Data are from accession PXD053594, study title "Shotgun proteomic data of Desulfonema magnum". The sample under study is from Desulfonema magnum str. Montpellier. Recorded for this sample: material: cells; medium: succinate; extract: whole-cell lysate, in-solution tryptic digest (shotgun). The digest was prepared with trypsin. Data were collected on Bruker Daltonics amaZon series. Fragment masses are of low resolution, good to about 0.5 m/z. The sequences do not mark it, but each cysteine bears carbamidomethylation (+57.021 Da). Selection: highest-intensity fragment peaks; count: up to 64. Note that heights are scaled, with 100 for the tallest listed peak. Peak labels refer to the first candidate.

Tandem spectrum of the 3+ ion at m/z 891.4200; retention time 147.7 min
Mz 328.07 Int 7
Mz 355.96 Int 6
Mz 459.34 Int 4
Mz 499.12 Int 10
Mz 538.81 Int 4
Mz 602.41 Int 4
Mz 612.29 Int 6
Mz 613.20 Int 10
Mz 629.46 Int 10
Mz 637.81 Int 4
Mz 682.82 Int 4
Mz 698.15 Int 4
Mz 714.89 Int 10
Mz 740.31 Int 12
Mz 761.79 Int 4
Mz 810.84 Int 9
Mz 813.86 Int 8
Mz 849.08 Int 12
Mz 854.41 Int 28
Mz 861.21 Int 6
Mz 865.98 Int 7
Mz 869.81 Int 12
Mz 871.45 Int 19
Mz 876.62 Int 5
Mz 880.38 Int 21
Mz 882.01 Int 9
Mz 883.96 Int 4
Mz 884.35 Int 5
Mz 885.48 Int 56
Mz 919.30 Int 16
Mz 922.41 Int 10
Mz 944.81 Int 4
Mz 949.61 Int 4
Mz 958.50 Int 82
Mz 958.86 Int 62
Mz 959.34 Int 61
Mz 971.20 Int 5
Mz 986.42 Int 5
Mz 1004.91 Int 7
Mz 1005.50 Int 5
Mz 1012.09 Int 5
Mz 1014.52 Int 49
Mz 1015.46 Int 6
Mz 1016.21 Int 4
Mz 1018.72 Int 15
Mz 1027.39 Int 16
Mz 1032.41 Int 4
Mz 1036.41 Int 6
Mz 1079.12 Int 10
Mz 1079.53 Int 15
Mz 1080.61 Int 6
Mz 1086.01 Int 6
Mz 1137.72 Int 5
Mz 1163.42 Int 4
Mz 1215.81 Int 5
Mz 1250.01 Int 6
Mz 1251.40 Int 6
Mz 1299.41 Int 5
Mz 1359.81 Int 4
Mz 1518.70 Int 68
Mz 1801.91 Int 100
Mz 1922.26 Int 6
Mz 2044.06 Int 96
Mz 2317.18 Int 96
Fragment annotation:
1801.91: y15
2044.06: y17
2317.18: y19
958.50: y16^2
1518.70: y13
885.48: precursor-18^3
854.41: b8-17
871.45: b8
1079.53: y18^2
1018.72: y8
869.81: b16-18^2
849.08: y21^3
740.31: b7-17
499.12: b5-17
629.46: b6
810.84: y20^3
612.29: b6-17
1137.72: b10-17
1215.81: y20^2
682.82: y11^2
459.34: y7^2
949.61: y16-18^2
Leading candidate: AGNICIQNPWPGAFQTIWGDRDR (confident)
PTMs: only the fixed ones
Calculated monoisotopic mass: 2671.2714 Da
Error: -12.4 ppm
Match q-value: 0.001
Protein: Acetate--CoA ligase (acsA1, A0A975BJM0)
Location: 483-505
Organism: Desulfonema magnum
Neutral mass: 2671.238 Da
Order taken from the database: A1-G2, P9-W10, P11-G12, A13-Q15, I17-R23